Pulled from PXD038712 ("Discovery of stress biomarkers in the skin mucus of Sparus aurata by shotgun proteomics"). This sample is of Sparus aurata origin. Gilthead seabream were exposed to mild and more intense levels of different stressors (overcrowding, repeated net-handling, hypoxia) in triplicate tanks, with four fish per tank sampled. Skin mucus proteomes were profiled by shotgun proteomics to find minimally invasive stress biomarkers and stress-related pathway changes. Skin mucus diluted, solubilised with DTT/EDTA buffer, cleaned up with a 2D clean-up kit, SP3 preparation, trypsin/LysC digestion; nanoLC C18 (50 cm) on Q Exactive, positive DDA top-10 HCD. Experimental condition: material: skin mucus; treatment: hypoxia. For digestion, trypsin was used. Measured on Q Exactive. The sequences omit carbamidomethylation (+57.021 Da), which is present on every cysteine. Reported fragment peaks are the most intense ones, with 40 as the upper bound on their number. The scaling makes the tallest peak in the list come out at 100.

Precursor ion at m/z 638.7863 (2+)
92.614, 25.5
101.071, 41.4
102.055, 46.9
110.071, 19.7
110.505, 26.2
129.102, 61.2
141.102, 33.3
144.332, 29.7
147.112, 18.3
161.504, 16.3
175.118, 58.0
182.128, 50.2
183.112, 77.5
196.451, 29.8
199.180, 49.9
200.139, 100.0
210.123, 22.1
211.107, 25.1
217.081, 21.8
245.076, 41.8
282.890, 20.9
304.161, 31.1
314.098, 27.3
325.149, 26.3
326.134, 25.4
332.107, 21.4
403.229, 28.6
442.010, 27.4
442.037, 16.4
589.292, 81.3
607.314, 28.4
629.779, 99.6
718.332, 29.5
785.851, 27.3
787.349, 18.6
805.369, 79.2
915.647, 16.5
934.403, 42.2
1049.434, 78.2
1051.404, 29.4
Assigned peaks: 175.118 is y1, 304.161 is y2, 403.229 is y3, 589.292 is y5, 718.332 is y6, 805.369 is y7, 934.403 is y8, 1049.434 is y9, 787.349 is y7-H2O, 210.123 is b2-H2O, 211.107 is b2-NH3, 325.149 is b3-H2O, 326.134 is b3-NH3, 101.071 is a1, 200.139 is a2, 629.779 is p-H2O 2+, 217.081 is internal ES, 245.076 is internal DE, 314.098 is internal DES-H2O, 332.107 is internal DES, 102.055 is immonium E
ID: QVDESEGEVER, secure
Mods: none
Elemental formula: C50H81N15O24
Precursor error: +0.1 ppm
Bond coverage: 8 of 10
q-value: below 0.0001
Protein: Cingulin b (cgnb, A0A671UQ60)
Residues: 1118-1128